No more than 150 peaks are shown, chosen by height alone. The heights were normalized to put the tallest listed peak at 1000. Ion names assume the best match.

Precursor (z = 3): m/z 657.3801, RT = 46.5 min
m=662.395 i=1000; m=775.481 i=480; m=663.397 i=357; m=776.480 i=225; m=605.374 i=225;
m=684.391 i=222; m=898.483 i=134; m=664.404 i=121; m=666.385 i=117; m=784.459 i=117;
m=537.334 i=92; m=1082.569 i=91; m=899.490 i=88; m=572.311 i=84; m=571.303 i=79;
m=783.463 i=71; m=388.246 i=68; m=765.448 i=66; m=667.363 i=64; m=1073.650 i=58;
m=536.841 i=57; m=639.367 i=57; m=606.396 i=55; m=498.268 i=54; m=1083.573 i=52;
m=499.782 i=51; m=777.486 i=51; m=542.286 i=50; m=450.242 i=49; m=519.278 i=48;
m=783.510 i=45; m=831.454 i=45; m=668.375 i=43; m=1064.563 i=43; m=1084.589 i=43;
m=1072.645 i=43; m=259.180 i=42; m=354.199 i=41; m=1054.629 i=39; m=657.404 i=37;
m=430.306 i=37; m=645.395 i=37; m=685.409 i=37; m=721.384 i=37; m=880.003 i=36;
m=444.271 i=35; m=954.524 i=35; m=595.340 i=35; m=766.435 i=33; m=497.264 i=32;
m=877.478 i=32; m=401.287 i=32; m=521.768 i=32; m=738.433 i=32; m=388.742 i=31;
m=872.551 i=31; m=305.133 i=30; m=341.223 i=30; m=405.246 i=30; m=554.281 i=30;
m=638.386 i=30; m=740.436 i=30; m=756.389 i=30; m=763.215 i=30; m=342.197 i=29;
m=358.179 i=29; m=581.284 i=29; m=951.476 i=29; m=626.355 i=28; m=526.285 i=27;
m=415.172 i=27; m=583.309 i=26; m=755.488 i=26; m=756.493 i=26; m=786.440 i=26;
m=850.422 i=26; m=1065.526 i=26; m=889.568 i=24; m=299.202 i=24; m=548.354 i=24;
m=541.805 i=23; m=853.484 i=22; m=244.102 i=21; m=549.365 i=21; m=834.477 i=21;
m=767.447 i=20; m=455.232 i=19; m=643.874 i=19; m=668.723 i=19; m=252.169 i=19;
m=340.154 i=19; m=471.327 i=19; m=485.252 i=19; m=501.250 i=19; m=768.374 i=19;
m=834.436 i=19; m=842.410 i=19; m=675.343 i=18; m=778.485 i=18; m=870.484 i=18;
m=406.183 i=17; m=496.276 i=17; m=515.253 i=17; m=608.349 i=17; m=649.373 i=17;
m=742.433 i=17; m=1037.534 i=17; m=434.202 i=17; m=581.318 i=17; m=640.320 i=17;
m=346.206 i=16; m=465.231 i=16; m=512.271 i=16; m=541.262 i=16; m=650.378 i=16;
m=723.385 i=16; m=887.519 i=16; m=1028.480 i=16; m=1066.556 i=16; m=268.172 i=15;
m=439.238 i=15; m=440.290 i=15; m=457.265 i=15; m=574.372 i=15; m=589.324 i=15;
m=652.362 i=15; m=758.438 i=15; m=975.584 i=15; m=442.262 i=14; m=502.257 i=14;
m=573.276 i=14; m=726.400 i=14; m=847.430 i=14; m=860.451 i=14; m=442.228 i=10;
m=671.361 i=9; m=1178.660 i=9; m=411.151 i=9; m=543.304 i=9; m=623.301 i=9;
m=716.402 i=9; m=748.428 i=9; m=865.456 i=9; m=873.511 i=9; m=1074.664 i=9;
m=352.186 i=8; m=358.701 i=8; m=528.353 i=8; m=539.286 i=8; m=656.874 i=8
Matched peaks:
ion	m/z
y3 +ILR	401.29
y4 +F	548.35
y5 +G	605.37
y6 +G	662.40
y7 +I	775.48
y7^2	388.25
y9 +SI	975.58
y10 +P	1072.65
y12^2 +VD	643.87
b4	457.27
b5 +N	571.30
b6 +I	684.39
b7 +V	783.46
b8 +D	898.48
b10 +PS	1082.57
y10-H2O	1054.63
y14-H2O^2	748.43
b5-NH3	554.28
b6-H2O	666.39
b6-NH3	667.36
b7-H2O	765.45
b7-NH3	766.44
b10-H2O	1064.56
int. NIVD	442.23
y6+i	663.40
y6+2i	664.40
y7+i	776.48
y7+2i	777.49
y7+3i	778.49
b8+i	899.49
b10+i	1083.57
First choice: ITIENIVDPSIIGGFILR (confident)
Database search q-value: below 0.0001
Order taken from the database: I1-E4, I16-R18

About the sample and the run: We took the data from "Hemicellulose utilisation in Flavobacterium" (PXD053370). This one is from Flavobacterium sp. F52. Cultures harvested at mid-late growth, lysed by boiling in LDS buffer, single SDS-PAGE gel band excised, reduced/alkylated, trypsin digested; nanoLC-ESI-MS/MS on Orbitrap Fusion, 60 min gradient, 25 cm column; MaxQuant LFQ. Sample details: material: whole cells; medium: minimal A medium with glucose. Protein cleavage by trypsin. Instrument = Orbitrap Fusion.